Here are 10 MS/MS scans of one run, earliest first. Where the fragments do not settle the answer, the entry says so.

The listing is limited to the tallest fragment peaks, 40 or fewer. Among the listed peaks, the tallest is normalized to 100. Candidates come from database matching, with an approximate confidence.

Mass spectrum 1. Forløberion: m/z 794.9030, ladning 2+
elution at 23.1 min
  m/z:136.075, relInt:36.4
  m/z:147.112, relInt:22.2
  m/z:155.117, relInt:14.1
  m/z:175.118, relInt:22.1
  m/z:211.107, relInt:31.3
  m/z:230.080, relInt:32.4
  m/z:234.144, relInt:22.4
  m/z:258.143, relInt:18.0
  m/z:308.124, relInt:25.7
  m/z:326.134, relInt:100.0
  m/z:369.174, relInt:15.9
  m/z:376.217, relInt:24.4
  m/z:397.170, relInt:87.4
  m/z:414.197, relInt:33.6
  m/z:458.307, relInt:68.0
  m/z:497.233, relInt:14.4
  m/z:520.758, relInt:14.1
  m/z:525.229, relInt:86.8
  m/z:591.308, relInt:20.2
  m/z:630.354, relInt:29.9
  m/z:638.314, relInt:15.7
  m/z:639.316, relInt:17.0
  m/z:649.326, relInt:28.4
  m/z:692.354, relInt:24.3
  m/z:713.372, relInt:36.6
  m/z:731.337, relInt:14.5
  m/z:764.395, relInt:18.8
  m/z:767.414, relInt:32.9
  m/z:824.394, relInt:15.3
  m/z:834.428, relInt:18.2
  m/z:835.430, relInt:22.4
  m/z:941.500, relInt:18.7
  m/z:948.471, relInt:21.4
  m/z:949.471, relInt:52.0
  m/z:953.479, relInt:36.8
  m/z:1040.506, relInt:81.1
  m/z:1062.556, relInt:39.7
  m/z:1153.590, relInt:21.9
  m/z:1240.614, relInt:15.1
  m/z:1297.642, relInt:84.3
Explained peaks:
175.118  y1 +R
458.307  y4 +GIL
630.354  y6 +GD
767.414  y7 +H
953.479  y9 +GE
1040.506  y10 +S
520.758  y10(2+)
1153.590  y11 +L
1240.614  y12 +S
1297.642  y13 +G
649.326  y13(2+)
713.372  y14(2+) +K
258.143  GSL internal
136.075  imm. Y
ID: YKGSLSGEHGDGILR
Estimated confidence: near certain
Mass error: -5.7 ppm
Matched intensity: 39%
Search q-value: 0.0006
Taxon: Flavobacterium johnsoniae
Measured neutral mass: 1587.791 Da

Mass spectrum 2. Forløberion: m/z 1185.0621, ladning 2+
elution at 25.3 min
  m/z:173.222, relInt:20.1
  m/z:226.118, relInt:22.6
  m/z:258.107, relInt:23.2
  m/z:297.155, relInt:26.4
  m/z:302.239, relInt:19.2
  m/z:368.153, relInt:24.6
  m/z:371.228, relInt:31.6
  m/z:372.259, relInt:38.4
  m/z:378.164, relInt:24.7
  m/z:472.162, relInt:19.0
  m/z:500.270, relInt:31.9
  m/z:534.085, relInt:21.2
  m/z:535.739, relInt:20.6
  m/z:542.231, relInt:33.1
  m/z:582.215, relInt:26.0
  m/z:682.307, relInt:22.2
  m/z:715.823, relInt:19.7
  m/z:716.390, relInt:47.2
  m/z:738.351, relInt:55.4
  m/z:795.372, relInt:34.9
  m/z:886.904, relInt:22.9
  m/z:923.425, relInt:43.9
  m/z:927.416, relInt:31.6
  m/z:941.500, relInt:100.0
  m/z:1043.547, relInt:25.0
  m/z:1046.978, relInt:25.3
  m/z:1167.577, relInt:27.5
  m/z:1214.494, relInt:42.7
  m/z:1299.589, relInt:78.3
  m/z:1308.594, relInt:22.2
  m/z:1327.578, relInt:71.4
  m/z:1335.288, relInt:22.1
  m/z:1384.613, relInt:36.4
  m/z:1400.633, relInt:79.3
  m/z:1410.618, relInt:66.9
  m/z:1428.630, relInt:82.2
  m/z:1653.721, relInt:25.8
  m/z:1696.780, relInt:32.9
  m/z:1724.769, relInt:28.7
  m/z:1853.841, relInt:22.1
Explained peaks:
716.390  y6
941.500  y8 +PQ
738.351  b6
795.372  b7 +G
923.425  b8 +Q
1214.494  b10 +C(+57.02)M
1327.578  b11 +I
1428.630  b12 +T
1653.721  b14 +PQ
1724.769  b15 +A
371.228  y3-H2O
500.270  y4-NH3
1410.618  b12-H2O
1299.589  a11
1400.633  a12
1696.780  a15
226.118  PQ internal
258.107  QE internal
297.155  PQA internal
682.307  PQAQQE internal
ID: SDRELHGQC(+57.02)MITPQAQQEIK
Estimated confidence: very likely
Mass error: -7.1 ppm
Matched intensity: 65%
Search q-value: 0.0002
Taxon: Flavobacterium johnsoniae
Measured neutral mass: 2368.110 Da

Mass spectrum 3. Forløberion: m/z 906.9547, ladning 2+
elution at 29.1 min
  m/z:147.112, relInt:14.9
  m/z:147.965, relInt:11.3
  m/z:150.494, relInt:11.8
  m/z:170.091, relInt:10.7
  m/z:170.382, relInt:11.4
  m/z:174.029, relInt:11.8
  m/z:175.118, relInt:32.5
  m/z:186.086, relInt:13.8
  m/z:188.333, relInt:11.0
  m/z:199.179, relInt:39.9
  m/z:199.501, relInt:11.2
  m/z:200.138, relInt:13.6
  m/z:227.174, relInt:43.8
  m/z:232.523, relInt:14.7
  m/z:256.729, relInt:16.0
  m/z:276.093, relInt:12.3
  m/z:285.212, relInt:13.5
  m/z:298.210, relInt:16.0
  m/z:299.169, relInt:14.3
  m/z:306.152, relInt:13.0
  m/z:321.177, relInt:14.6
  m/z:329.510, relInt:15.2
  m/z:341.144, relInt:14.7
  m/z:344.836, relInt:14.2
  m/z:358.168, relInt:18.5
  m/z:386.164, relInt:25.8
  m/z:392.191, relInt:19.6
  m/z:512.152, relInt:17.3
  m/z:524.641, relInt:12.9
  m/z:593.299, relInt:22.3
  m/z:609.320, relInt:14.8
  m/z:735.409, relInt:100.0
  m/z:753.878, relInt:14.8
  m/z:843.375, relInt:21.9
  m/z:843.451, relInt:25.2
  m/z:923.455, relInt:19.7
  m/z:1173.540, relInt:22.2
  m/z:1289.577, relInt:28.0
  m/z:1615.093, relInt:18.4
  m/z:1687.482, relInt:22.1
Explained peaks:
147.112  y1 +K
593.299  y5
923.455  y8 +DSK
1173.540  y10 +YS
227.174  b2 +LL
298.210  b3 +A
199.179  a2
299.169  LAN internal
ID: LLANIDYSDSKGNQFK
Estimated confidence: very likely
Mass error: -5.8 ppm
Matched intensity: 24%
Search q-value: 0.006
Taxon: Flavobacterium johnsoniae
Measured neutral mass: 1811.895 Da

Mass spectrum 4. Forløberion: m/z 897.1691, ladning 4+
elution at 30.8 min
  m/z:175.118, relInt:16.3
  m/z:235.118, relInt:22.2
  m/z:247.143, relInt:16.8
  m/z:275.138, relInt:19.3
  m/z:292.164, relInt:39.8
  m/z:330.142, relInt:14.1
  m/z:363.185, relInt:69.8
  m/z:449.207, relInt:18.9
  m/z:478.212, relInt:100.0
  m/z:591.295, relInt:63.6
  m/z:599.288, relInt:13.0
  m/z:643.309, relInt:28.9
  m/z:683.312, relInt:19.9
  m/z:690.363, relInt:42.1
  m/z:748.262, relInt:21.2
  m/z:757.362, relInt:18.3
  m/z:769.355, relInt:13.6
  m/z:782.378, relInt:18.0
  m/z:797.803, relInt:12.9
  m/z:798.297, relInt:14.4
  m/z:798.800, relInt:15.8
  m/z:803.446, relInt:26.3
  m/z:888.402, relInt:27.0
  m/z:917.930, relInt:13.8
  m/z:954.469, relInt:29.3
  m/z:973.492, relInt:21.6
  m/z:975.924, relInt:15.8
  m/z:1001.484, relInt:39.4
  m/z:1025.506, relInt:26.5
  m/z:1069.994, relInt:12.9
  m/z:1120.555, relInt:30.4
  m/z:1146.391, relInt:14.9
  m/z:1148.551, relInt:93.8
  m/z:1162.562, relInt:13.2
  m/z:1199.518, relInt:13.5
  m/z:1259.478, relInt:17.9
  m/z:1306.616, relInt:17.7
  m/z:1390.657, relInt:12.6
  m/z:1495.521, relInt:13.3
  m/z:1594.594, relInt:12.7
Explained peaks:
175.118  y1 +R
599.288  y5
954.469  y8 +NQL
1025.506  y9 +A
1162.562  y10 +H
1306.616  y12 +GS
888.402  b8
1001.484  b9 +I
1148.551  b10 +F
643.309  b11(2+) +H
757.362  b13(2+) +VE
917.930  b16(2+) +TYG
973.492  a9
1120.555  a10
ID: DREITEGSIFHVETYGLNAM(+15.99)GSHANQLSAHER
Estimated confidence: very likely
Mass error: -6.4 ppm
Matched intensity: 37%
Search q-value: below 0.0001
Taxon: Flavobacterium johnsoniae
Measured neutral mass: 3584.647 Da

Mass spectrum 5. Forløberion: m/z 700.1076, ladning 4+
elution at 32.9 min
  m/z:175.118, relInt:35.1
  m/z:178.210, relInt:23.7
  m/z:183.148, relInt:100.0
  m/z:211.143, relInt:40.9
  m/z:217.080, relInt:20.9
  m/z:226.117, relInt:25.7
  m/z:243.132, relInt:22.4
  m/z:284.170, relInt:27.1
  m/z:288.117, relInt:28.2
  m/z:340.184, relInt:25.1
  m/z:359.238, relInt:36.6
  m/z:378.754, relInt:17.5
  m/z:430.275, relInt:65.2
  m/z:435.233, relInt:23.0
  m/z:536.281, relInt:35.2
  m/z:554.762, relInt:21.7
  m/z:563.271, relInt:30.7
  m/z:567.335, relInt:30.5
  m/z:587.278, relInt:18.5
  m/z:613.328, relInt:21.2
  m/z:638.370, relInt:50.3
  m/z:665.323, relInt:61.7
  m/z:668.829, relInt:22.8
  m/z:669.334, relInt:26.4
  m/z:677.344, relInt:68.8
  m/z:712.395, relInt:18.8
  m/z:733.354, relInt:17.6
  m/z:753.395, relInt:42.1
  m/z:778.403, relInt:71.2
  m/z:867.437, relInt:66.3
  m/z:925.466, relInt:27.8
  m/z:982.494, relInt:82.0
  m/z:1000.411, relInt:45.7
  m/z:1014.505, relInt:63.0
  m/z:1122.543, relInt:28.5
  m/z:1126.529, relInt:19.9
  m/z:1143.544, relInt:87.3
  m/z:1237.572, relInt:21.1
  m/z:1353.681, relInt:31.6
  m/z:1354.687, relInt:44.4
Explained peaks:
175.118  y1 +R
359.238  y3 +AL
430.275  y4 +A
567.335  y5 +H
284.170  y5(2+)
638.370  y6 +A
753.395  y7 +D
867.437  y8 +N
1014.505  y9 +F
1143.544  y10 +E
1353.681  y12 +PI
677.344  y12(2+)
733.354  b6
1126.529  y10-NH3
563.271  y10-H2O(2+)
668.829  y12-NH3(2+)
340.184  b3-NH3
183.148  LP-CO internal
211.143  LP internal
243.132  IE internal
669.334  y12-NH3(2+) 13C
1354.687  y12 13C
ID: LDKDNFVKNEQLPIEFNDAHAALR
Estimated confidence: very likely
Mass error: -6.5 ppm
Matched intensity: 62%
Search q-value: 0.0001
Taxon: Flavobacterium johnsoniae
Measured neutral mass: 2796.401 Da

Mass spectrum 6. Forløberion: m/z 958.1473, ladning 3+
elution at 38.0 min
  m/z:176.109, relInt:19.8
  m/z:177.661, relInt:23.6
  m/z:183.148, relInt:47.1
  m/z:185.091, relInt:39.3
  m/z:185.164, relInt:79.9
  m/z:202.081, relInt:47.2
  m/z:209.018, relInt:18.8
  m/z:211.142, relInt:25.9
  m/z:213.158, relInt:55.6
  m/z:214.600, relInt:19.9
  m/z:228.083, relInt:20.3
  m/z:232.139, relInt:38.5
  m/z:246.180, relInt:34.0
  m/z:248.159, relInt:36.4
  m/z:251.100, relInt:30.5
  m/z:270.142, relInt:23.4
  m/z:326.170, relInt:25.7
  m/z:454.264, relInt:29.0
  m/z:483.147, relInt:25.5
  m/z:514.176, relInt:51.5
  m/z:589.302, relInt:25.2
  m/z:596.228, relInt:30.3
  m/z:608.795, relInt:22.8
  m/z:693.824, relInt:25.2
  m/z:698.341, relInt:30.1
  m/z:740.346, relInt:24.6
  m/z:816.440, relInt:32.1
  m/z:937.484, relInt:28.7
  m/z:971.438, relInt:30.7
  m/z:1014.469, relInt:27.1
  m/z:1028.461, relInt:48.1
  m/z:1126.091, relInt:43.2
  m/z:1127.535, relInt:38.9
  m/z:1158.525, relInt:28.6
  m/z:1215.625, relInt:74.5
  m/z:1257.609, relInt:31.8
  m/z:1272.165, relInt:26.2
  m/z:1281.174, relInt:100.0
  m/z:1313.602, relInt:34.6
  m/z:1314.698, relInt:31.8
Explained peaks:
246.180  y2 +VK
1215.625  y11
1314.698  y12 +V
816.440  y15(2+) +AFV
213.158  b2 +LV
971.438  b8
1028.461  b9 +G
1127.535  b10 +V
185.164  a2
483.147  DDHD internal
698.341  PLRDTD internal
ID: LVIDDHDYGVNAFVVPLRDTDGNTVK
Estimated confidence: very likely
Mass error: -7.0 ppm
Matched intensity: 34%
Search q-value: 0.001
Taxon: Flavobacterium johnsoniae
Measured neutral mass: 2871.420 Da

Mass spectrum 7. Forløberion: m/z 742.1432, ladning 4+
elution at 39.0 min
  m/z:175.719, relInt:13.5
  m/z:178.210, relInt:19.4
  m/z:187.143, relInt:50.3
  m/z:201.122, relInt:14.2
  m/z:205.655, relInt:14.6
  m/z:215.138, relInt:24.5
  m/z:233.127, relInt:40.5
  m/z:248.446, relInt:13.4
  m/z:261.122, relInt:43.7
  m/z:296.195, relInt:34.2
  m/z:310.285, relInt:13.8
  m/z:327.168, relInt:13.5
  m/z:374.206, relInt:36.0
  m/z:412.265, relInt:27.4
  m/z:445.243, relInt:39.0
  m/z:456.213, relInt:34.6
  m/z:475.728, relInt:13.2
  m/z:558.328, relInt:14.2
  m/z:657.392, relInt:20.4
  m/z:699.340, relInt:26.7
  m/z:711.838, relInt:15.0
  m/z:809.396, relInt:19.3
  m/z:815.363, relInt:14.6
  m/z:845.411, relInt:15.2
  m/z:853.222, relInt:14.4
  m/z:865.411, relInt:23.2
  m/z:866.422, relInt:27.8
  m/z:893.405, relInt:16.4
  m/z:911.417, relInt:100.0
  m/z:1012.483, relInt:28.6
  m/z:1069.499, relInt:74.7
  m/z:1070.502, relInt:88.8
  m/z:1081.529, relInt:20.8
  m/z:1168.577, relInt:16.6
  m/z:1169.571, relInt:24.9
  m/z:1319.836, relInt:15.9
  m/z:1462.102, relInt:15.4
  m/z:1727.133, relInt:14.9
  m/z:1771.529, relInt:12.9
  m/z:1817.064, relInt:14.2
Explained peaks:
412.265  y3 +HKK
699.340  y6 +DGD
911.417  y8 +PD
456.213  y8(2+)
1081.529  y10 +GI
215.138  b2 +TL
893.405  y8-H2O
187.143  a2
374.206  LPY internal
445.243  PYIA internal
558.328  PYIAL internal
657.392  PYIALV internal
ID: TLPYIALVTKPGVTMADLGIPDDGDHKK
Estimated confidence: toss-up
Measured neutral mass: 2964.544 Da

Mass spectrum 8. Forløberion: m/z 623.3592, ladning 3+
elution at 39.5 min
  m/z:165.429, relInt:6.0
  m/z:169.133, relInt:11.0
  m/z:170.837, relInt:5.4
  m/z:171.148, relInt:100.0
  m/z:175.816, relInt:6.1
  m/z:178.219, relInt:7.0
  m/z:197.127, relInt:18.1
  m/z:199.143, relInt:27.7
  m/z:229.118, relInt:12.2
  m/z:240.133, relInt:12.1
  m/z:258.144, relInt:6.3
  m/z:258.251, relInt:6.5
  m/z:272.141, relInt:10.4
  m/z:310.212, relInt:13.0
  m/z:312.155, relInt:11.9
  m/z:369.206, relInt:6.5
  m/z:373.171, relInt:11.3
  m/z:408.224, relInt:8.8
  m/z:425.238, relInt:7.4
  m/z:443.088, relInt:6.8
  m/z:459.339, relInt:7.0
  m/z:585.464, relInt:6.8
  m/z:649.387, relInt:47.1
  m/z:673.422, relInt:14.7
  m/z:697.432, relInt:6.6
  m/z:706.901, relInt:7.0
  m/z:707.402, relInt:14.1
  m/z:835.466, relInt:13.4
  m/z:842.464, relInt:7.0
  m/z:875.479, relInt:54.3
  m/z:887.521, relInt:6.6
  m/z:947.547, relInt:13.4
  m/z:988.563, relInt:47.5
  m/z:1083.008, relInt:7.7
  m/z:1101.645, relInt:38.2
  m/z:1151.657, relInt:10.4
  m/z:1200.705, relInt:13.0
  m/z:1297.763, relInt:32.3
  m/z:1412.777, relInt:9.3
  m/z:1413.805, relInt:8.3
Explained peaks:
673.422  y6
875.479  y8 +SD
988.563  y9 +L
1101.645  y10 +L
1200.705  y11 +V
1297.763  y12 +P
649.387  y12(2+)
1412.777  y13 +D
706.901  y13(2+)
835.466  y16(2+) +GSI
199.143  b2 +VV
171.148  a2
169.133  PV-CO internal
197.127  PV internal
229.118  ID internal
240.133  GSI-H2O internal
258.144  GSI internal
310.212  PVL internal
312.155  DPV internal
373.171  GSID internal
425.238  IDPV internal
ID: VVGSIDPVLLSDVKDAIK
Estimated confidence: very likely
Mass error: -5.8 ppm
Matched intensity: 77%
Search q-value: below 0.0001
Taxon: Flavobacterium johnsoniae
Measured neutral mass: 1867.056 Da

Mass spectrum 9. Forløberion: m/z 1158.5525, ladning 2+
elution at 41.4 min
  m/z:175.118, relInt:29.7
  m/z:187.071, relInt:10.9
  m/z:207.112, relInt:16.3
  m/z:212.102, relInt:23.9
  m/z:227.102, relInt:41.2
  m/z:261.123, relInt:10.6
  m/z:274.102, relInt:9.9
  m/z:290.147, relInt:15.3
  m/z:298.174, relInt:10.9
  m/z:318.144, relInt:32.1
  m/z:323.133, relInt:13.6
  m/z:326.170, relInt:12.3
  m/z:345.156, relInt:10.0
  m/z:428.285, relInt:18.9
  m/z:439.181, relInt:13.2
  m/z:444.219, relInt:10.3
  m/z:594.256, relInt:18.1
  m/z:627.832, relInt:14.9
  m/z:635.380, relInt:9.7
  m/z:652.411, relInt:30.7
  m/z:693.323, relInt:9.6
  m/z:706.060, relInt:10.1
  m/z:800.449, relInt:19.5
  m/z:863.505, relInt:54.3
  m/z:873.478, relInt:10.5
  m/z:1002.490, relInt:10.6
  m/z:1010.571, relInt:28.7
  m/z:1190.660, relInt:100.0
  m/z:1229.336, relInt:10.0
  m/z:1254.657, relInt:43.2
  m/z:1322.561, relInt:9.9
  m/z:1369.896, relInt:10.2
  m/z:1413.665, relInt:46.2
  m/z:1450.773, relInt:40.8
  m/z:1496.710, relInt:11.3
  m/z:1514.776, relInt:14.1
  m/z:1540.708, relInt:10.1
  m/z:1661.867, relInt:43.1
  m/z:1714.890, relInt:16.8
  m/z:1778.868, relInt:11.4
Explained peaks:
175.118  y1 +R
652.411  y6
863.505  y8 +PN
1010.571  y9 +F
1254.657  y11 +PM(+15.99)
627.832  y11(2+)
1514.776  y13 +PY
187.071  b2 +GE
635.380  y6-NH3
1190.660  y11-CH4SO
1450.773  y13-CH4SO
1661.867  y15-CH4SO
ID: GEGFAEPNPYPM(+15.99)FPNPPGLLR
Estimated confidence: very likely
Mass error: -6.1 ppm
Matched intensity: 49%
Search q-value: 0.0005
Taxon: Flavobacterium johnsoniae
Measured neutral mass: 2315.090 Da

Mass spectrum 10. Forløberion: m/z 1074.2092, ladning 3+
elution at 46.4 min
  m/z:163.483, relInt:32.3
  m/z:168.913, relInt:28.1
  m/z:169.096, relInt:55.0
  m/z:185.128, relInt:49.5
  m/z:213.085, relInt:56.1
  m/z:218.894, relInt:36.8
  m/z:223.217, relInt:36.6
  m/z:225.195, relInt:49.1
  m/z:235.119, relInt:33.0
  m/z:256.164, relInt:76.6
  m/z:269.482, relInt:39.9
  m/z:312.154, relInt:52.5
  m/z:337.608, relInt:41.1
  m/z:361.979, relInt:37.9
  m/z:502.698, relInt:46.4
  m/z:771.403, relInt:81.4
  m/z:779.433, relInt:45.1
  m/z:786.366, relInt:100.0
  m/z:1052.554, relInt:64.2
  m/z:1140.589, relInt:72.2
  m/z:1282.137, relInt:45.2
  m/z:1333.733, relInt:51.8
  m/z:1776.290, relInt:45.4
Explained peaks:
779.433  y7
1052.554  y10 +TTA
1333.733  y13 +PAL
185.128  b2 +IA
256.164  b3 +A
1140.589  b10
312.154  PDV internal
786.366  PFHFWA internal
ID: IAAVPFHFWAPDVYEGSPALTTALM(+15.99)STLAK
Estimated confidence: toss-up
Measured neutral mass: 3219.606 Da

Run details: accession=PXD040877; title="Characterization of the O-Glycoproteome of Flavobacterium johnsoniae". The sample material stems from Flavobacterium johnsoniae UW101. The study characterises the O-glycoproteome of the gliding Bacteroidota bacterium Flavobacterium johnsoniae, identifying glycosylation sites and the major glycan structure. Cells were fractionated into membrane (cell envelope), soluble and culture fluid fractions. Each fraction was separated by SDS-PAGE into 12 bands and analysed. The sample: strain: UW101; material: soluble fraction; extract: SDS-PAGE gel bands, trypsin digest. The digest was prepared with trypsin. Data acquired on Orbitrap Fusion Lumos.